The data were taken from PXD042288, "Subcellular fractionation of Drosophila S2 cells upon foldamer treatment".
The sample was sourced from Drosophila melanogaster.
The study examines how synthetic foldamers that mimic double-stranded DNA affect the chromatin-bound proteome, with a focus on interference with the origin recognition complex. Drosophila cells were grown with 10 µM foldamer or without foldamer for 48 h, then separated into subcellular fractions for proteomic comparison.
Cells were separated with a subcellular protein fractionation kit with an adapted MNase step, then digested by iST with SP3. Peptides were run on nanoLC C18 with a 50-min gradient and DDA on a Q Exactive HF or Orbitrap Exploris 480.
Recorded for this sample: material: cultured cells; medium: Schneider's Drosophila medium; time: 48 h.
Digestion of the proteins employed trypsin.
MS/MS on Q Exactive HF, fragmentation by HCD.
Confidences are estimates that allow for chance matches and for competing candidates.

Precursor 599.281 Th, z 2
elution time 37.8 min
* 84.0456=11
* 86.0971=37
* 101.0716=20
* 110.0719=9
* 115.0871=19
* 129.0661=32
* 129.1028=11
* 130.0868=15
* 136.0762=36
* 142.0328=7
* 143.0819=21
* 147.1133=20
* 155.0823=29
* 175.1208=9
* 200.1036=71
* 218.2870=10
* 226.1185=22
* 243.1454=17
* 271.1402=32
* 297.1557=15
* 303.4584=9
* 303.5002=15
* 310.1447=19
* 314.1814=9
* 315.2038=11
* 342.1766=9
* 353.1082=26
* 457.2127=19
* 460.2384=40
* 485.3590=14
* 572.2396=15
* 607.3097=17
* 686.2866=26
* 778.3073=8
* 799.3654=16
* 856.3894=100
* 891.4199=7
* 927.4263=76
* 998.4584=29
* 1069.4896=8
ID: GAAAAGLNDFM[Dioxidation]K
How sure: 0.90
Formula: C50H80N14O18S | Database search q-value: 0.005 | Source protein: Stress-induced-phosphoprotein 1 (Stip1, Q9VPN5)
Ion assignments:
imm L/I	86.0971
a2	101.0716
AA-CO internal	115.0871
b2	129.0661
y1-H2O	129.1028
y1-NH3	130.0868
AA internal	143.0819
y1	147.1133
b3	200.1036
a4	243.1454
b4	271.1402
y2	310.1447
a5	314.1814
b5	342.1766
y3	457.2127
y4	572.2396
y5	686.2866
y6	799.3654
y7	856.3894
y8	927.4263
y9	998.4584
y10	1069.4896